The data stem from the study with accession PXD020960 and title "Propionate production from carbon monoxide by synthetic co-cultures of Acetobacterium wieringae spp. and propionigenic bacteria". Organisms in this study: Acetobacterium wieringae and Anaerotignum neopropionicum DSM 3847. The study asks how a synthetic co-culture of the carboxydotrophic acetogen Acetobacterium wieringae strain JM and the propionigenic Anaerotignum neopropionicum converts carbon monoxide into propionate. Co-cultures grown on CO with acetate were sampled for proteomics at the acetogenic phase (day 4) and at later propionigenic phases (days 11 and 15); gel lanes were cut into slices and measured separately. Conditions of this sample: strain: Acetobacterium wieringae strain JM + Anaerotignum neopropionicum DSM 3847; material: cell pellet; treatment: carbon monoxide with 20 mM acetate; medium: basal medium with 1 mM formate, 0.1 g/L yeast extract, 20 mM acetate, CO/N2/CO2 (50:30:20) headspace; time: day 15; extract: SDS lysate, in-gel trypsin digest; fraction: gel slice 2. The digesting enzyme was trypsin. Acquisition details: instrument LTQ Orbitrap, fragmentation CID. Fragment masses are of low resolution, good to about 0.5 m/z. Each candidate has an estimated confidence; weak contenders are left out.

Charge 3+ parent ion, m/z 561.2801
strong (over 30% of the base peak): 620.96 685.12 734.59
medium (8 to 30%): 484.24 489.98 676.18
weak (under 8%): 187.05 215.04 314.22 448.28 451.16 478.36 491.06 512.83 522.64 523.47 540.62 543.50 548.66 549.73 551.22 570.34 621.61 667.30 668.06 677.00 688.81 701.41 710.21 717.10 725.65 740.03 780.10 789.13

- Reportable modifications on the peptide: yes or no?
  Negative.

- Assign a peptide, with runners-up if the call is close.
  DVVQTDEHEQGLRR
Certainty: 0.99
Competing matches: none close

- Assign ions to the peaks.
  a2 at 187.05 | b2 at 215.04 | y7 2+ at 448.28 | y4-NH3 or y12-H2O 3+ at 484.24 | y12 3+ at 489.98 | y8 2+ at 512.83 | y10 2+ at 620.96 | b12-H2O 2+ at 667.30 | b12 2+ or y11-H2O 2+ at 676.18 | y11 2+ at 685.12 | y12 2+ at 734.59

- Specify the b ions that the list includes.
  b2.